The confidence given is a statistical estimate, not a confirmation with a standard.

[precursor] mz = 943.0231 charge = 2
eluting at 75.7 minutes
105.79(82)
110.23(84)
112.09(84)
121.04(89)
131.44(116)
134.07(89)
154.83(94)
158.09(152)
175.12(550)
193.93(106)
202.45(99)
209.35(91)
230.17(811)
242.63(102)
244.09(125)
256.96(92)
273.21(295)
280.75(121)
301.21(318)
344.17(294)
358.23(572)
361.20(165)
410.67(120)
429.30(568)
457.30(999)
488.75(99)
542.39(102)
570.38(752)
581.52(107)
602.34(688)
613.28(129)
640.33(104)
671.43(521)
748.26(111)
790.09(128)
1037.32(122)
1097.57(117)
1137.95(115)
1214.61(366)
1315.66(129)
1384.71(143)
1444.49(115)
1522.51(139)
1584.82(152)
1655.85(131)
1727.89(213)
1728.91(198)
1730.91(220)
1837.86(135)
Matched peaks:
y_1 +R	175.12
y_2 +W	361.20
y_4 +QL	602.34
y_10	1214.61
y_11 +T	1315.66
y_14 +GVL	1584.82
b_1 +(tmt)-A	301.21
b_2 +G	358.23
b_3 +V	457.30
b_4 +L	570.38
b_5 +T	671.43
y_1-NH3	158.09
y_2-NH3	344.17
a_1	273.21
a_3	429.30
a_4	542.39
int DQ	244.09
int PGLTED	613.28
immonium R-NH3	112.09
whole tag	230.17
Best candidate: (tmt)-AGVLTPGLTEDQLWR [0.99]
Modified residues: a TMT 6/10/11-plex tag on the N-terminus | Chemical formula: C82[13C]4H138N21[15N]O25 | Cleavages seen: 8 of 14 | Species: Oryctolagus cuniculus

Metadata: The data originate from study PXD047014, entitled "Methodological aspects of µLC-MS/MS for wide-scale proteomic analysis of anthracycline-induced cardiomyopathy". The sample under study is from Oryctolagus cuniculus. Experimental condition: strain: New Zealand White; material: left ventricular myocardium; tmt channels: daunorubicin-treated and saline control, 3 animals each. Cleavage enzyme: trypsin. Instrument: Q Exactive; fragmentation: HCD.